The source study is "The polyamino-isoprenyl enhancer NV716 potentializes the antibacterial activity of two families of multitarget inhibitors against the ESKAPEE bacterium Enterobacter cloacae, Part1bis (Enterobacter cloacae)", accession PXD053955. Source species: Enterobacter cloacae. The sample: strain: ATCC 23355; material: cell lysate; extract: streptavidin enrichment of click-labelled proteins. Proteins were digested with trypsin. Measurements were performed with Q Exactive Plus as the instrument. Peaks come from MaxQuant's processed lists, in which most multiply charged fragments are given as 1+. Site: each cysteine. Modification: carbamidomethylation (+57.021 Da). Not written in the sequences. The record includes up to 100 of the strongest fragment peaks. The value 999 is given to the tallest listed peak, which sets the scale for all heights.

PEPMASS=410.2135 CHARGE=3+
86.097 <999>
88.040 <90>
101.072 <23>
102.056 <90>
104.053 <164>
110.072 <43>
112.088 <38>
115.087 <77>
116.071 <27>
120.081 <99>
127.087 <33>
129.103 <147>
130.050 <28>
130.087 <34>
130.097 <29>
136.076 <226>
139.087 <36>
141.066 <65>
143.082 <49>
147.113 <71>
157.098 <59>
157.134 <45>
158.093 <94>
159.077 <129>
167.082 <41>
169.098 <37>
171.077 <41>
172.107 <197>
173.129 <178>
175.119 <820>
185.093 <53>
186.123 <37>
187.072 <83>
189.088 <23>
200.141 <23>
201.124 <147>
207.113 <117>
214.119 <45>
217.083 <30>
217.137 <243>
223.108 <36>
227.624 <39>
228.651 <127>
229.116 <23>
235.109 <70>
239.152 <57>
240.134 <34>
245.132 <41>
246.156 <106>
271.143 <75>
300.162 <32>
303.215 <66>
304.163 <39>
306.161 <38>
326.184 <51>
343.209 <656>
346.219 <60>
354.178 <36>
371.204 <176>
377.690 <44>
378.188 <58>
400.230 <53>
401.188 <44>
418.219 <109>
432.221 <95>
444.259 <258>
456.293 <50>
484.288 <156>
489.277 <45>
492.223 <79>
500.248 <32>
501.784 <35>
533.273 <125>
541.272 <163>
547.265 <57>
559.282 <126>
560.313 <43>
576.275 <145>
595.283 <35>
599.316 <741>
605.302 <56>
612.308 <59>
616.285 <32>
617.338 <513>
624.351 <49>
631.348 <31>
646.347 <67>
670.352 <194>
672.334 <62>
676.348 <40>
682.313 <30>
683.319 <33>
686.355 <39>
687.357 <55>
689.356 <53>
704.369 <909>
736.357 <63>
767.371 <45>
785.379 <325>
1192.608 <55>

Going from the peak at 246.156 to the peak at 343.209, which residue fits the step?
The residue matching the gap of 97.053 is proline (P), residue mass 97.053.

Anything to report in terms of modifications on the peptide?
No, there is none to report.

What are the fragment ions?
175.119 is y1 +R, 246.156 is y2 +A, 343.209 is y3 +P, 172.107 is y3++, 444.259 is y4 +T, 559.282 is y5 +D, 371.204 is b3 +VRD, 484.288 is b4 +I, 599.316 is b5 +D, 300.162 is b5++, 670.352 is b6 +A, 785.379 is b7 +D, 158.093 is y1-NH3, 326.184 is y3-NH3, 214.119 is y4-NH3++, 541.272 is y5-H2O, 271.143 is y5-H2O++, 612.308 is y6-H2O, 239.152 is b2-NH3, 354.178 is b3-NH3, 767.371 is b7-H2O, 456.293 is a4, 159.077 is int. DA-CO, 169.098 is int. PA, 187.072 is int. DA, 189.088 is int. DT-CO, 217.083 is int. DT, 500.248 is int. RDID, 86.097 is imm. L/I, 88.040 is imm. D, 112.088 is imm. R-NH3

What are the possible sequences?
VRDIDADTPAR
P(correct): 99%

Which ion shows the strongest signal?
The peak at m/z 86.097 comes from imm. L/I, that is, the immonium ion of leucine or isoleucine.

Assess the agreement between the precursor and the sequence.
Using the theoretical m/z of 410.2142, one obtains an error of -1.7 ppm.